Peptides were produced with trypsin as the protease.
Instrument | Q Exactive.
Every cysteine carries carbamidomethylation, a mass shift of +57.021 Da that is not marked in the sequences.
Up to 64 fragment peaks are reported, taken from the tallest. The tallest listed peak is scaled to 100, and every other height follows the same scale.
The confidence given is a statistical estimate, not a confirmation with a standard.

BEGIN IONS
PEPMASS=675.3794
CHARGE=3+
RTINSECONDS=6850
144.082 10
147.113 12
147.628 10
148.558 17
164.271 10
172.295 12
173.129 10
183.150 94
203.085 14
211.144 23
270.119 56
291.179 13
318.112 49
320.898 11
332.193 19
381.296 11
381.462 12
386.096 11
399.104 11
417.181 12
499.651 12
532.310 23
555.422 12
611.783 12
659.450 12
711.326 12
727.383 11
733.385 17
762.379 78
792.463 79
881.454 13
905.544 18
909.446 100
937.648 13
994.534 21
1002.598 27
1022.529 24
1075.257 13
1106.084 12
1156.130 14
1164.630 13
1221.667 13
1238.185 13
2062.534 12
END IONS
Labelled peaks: y1 147.113, y3 332.193, y5 532.310, y7 792.463, y8 905.544, y9 1002.598, b6 762.379, b7 909.446, b8 1022.529, a7 881.454, a8 994.534
Top candidate: RISFEEFLPIFLSIGQK
Certainty: almost certain, 99%
Precursor mass error: +1.0 ppm; Share of listed intensity explained: 42%; Bonds covered: 8 of 16; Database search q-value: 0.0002; Precursor neutral mass: 2023.116 Da